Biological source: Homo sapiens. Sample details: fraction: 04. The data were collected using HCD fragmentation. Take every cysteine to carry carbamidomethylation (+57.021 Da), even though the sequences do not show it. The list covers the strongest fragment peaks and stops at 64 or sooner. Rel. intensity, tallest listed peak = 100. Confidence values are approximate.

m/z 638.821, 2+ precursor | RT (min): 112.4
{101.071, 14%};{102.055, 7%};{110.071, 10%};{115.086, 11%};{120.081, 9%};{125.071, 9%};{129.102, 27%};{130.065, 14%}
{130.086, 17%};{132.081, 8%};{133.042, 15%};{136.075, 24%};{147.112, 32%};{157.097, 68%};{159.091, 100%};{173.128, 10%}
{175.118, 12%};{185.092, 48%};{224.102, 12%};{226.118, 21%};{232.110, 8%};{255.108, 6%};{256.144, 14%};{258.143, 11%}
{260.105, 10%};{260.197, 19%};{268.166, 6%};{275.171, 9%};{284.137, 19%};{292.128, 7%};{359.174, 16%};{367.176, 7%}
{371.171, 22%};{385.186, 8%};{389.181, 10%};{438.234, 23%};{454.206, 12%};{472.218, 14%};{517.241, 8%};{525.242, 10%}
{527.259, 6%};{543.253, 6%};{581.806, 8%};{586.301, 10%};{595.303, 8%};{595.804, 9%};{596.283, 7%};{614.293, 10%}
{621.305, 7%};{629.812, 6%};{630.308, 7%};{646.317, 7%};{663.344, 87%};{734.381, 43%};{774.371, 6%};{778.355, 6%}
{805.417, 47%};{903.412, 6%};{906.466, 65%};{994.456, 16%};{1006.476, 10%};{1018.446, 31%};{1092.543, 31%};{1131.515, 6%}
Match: SPWTAAPQYQK
Estimated confidence: confident
PTMs: none; Molecular formula: C59H85N15O17; Monoisotopic mass: 1275.6248 Da; Explained intensity: 77%; Bonds covered: 9 of 10; From protein: N-acetylglucosamine-6-sulfatase (GNS, P15586); Organism: Homo sapiens; Measured neutral mass: 1275.627 Da
Peaks accounted for:
| m/z | ion |
|---|---|
| 101.071 | Imm-Q |
| 129.102 | y1-H2O+ |
| 130.086 | y1-NH3+ |
| 136.075 | Imm-Y |
| 147.112 | y1+ |
| 157.097 | a2+ |
| 159.091 | Imm-W |
| 185.092 | b2+ |
| 226.118 | PQ internal |
| 256.144 | PW-CO internal |
| 258.143 | y2-NH3+ |
| 275.171 | y2+ |
| 284.137 | PW internal |
| 292.128 | QY internal |
| 359.174 | WTA internal |
| 367.176 | PWT-H2O internal |
| 371.171 | b3+ |
| 385.186 | PWT internal |
| 389.181 | PQY internal |
| 438.234 | y3+ |
| 454.206 | b4-H2O+ |
| 472.218 | b4+ |
| 517.241 | PQYQ internal |
| 525.242 | b5-H2O+ |
| 527.259 | PWTAA internal |
| 543.253 | b5+ |
| 586.301 | y10-H2O++ |
| 595.303 | y10++ |
| 595.804 | y10++ iso1 |
| 596.283 | b6-H2O+ |
| 614.293 | b6+ |
| 629.812 | parent-H2O++ |
| 630.308 | parent-NH3++ |
| 646.317 | y5-NH3+ |
| 663.344 | y5+ |
| 734.381 | y6+ |
| 805.417 | y7+ |
| 906.466 | y8+ |
| 1092.543 | y9+ |